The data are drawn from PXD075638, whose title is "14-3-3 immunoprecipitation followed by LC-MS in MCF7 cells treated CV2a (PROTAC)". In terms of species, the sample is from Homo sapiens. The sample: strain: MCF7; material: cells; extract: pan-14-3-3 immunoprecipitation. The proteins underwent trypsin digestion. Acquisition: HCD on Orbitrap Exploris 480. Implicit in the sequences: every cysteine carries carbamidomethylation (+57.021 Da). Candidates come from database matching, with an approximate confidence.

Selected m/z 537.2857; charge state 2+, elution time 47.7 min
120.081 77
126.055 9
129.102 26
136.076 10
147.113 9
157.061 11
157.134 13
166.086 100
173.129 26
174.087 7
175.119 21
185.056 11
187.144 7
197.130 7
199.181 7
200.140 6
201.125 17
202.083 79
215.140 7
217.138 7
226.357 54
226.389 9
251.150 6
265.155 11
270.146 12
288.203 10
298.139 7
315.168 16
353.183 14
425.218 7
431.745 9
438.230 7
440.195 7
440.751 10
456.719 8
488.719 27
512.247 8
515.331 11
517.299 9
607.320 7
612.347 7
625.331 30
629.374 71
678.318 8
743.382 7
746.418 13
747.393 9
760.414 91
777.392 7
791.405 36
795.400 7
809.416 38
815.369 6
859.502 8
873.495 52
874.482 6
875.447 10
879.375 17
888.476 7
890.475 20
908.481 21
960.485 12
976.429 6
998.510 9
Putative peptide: LSLSHSPSVF
Certainty: 0.99
Other contenders: n/a
Chemical formula: C49H76N12O15
Theoretical neutral mass: 1072.5553 Da
Share of listed intensity explained: 33%
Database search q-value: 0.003
From protein: Protein Shroom2 (SHROOM2, Q13796)
Protein's organism: Homo sapiens
Peptide ends: one end was not made by the enzyme
Order not fixed by the main ion series: L3-S6, P7-S8
Ion assignments: 166.09 is y1, 265.16 is y2, 960.49 is y9, 201.13 is b2, 625.33 is b6, 809.42 is b8, 908.48 is b9, 607.32 is b6-H2O, 791.41 is b8-H2O, 890.48 is b9-H2O, 173.13 is a2, 425.22 is int. SLSH, 120.08 is Imm-F